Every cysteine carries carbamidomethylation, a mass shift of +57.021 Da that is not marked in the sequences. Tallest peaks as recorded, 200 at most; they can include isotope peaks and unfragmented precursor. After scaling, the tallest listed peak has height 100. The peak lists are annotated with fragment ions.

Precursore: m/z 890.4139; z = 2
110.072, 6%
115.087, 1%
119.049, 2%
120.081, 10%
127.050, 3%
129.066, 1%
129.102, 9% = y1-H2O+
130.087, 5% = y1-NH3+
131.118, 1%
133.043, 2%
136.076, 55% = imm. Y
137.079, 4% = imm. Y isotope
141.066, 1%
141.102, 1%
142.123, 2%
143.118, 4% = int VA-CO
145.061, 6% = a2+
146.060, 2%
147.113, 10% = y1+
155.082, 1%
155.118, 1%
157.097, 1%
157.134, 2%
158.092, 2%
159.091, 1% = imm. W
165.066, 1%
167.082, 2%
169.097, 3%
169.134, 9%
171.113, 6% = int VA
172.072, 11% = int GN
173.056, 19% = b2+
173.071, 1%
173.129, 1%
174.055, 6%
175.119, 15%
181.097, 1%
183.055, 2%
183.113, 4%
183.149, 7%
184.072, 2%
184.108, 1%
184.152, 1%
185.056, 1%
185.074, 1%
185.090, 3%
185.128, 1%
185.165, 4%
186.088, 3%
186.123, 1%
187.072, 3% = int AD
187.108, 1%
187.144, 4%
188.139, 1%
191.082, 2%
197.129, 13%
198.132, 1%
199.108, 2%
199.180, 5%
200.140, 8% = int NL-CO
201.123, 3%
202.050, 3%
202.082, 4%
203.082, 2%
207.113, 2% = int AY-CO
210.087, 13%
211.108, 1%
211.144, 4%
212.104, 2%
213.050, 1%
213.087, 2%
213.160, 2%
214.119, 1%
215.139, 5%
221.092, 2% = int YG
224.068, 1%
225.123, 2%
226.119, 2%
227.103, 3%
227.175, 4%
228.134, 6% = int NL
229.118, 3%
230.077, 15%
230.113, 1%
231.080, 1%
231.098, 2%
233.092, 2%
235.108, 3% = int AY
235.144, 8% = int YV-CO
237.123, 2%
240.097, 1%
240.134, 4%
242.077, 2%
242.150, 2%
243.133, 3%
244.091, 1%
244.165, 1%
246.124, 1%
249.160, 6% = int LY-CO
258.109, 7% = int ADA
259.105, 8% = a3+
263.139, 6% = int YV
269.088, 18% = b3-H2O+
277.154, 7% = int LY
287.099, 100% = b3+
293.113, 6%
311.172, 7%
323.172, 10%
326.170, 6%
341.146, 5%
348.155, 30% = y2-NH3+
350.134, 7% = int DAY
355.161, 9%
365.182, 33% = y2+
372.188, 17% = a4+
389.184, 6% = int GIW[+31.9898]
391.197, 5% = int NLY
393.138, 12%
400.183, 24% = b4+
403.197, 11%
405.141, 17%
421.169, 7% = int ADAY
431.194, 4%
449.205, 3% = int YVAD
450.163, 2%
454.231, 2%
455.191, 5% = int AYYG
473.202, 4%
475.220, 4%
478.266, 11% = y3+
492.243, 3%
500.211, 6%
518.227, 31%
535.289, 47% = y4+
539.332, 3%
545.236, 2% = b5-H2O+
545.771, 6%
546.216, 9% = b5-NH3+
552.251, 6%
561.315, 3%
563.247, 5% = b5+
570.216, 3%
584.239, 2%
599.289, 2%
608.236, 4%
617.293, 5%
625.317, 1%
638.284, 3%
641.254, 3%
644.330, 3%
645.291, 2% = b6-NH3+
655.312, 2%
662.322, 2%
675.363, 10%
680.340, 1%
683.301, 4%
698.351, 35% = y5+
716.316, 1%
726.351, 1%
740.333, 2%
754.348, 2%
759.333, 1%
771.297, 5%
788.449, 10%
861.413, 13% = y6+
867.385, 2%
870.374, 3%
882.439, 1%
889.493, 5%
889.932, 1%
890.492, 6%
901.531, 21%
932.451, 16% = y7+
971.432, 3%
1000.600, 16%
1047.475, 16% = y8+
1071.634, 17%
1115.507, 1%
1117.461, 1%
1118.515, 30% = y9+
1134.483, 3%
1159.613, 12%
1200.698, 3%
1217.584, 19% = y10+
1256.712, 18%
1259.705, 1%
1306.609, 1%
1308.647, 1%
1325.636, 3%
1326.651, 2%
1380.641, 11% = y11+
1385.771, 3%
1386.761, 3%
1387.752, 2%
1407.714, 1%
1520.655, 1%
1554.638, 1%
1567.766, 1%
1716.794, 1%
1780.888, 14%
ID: DGNLYVADAYYGIW[+31.9898]K
Est. probability: 90%
Chemical formula: C83H114N18O26 | Calculated monoisotopic mass: 1778.8152 Da | Precursor error: -1.1 ppm | Matched intensity: 53% | Bonds covered: 13 of 14 | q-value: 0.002 | Measured neutral mass: 1778.813 Da

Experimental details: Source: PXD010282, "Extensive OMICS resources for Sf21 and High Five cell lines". Species in the dataset: Spodoptera frugiperda and Trichoplusia ni. Conditions of this sample: strain: Sf21; material: cells; extract: tryptic peptides, high pH reversed-phase prefractionated; method: MaxQuant Andromeda peak list, HCD FTMS. Digestion: trypsin. Note that fragments of known charge are reported as if singly charged.